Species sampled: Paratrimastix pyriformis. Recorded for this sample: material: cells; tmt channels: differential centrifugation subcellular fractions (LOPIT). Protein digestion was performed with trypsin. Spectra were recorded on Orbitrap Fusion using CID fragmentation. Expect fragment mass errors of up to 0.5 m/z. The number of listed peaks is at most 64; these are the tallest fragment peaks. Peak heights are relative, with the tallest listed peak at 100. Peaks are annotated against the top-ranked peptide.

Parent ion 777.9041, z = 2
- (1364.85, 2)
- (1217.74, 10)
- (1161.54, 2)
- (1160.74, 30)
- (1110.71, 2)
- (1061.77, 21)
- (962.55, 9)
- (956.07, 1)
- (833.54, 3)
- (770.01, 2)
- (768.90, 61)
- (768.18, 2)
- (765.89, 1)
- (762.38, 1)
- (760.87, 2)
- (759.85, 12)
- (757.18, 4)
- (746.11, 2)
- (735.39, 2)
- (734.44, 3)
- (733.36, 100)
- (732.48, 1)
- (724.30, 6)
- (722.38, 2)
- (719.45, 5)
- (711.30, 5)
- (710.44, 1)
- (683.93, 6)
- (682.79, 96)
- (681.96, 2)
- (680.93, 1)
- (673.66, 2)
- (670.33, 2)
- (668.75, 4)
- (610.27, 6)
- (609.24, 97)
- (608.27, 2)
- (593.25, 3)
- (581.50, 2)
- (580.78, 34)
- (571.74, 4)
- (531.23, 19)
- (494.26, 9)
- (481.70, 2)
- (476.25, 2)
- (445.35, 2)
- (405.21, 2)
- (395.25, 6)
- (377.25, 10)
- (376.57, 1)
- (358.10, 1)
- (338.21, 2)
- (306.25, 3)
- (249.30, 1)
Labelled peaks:
338.21 → y3
377.25 → y4-H2O
395.25 → y4
445.35 → b2
494.26 → y5
593.25 → y6
722.38 → y7
768.90 → precursor-H2O^2+
833.54 → b5
962.55 → b6
1061.77 → b7
1160.74 → b8
1161.54 → b8 13C
1217.74 → b9
1364.85 → b10
Leading candidate: [TMT6plex]-QSPQYEVVGFTA (very strong)
PTMs: a TMT 6/10/11-plex tag on the N-terminus
Calculated monoisotopic mass: 1553.7929 Da
Precursor mass error: +0.5 ppm
Intensity explained: 28%
Backbone bonds with an ion: 7 of 11
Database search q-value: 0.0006
Protein: Cobalamin synthesis protein P47K (PAPYR_6463, A0ABQ8UME8)
Position in protein: 586-597
Observed mass: 1553.794 Da
Peptide ends: one end was not made by the enzyme